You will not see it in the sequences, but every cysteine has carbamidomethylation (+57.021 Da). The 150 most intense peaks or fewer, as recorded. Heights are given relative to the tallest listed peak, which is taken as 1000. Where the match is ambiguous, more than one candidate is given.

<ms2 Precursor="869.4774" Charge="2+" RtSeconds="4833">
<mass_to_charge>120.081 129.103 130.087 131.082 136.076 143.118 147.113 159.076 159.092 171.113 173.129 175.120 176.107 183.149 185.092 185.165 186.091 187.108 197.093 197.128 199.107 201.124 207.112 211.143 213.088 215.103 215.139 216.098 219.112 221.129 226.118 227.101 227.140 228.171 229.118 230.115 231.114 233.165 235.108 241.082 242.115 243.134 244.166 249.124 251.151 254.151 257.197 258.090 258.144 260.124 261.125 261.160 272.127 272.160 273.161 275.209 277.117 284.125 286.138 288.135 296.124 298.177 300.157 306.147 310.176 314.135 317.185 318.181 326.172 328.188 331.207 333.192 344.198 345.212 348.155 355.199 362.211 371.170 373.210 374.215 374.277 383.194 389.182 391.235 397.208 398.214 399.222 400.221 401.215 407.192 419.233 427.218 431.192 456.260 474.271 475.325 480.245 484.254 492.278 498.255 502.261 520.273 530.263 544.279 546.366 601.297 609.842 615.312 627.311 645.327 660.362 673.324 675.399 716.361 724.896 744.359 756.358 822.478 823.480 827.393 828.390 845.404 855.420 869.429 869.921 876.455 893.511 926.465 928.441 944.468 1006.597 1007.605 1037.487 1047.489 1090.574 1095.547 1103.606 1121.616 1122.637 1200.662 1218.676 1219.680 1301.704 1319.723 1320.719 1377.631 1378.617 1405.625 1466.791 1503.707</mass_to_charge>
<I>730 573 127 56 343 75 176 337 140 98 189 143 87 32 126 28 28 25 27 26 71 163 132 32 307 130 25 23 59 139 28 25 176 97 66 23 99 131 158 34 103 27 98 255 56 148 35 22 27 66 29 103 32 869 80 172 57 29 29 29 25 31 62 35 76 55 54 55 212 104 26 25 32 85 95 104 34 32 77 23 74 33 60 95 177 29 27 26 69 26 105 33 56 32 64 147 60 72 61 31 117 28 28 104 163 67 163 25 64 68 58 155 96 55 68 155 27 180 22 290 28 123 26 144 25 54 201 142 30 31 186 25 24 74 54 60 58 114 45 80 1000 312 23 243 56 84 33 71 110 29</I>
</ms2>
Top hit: TGLFTPDLAFEATVKK
Reliability: near certain
Calculated monoisotopic mass: 1736.9349 Da
Error: +3.1 ppm
Bond coverage: 14 of 15
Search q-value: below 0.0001
Neutral mass: 1736.940 Da
Order taken from the database: T1-G2
Ions assigned:
imm(F) 120.081
y1-H2O 129.103
y1-NH3 130.087
a2 131.082
internal-GL-CO 143.118
y1 147.113
b2 159.076
internal-GL 171.113
internal-TV-CO 173.129
internal-PD-CO 185.092
internal-TP 199.107
internal-TV 201.124
internal-PD 213.088
internal-AF 219.112
internal-FT-CO 221.129
internal-VK 228.171
internal-DL 229.118
internal-FT-H2O 231.114
internal-LF-CO 233.165
a3 244.166
internal-FT 249.124
b3-H2O 254.151
y2-H2O 257.197
internal-LF 261.160
b3 272.160
b3+i 273.161
y2 275.209
internal-FE 277.117
internal-TPD-H2O 296.124
internal-DLA 300.157
internal-TPD 314.135
internal-GLF 318.181
internal-PDL 326.172
internal-LFT-H2O 344.198
internal-AFE 348.155
internal-LFT 362.211
y3 374.277
a4 391.235
internal-PDLA 397.208
internal-PDLA+i 398.214
b4-H2O 401.215
b4 419.233
internal-TPDL 427.218
y4 475.325
b5 520.273
internal-PDLAF 544.279
y5 546.366
y11^2 609.842
y12^2 660.362
internal-PDLAFE 673.324
y6 675.399
y13-H2O^2 724.896
y7 822.478
y7+i 823.480
y8 893.511
y9 1006.597
y9+i 1007.605
y10-H2O 1103.606
y10 1121.616
y11-H2O 1200.662
y11 1218.676
y11+i 1219.680
y12-H2O 1301.704
y12 1319.723
y12+i 1320.719
y13 1466.791

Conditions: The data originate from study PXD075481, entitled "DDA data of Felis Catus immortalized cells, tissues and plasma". Material from Felis catus was analysed. The sample: material: brain tissue; health: healthy. Digestion enzyme: trypsin. Instrument = Q Exactive HF; fragmentation = HCD.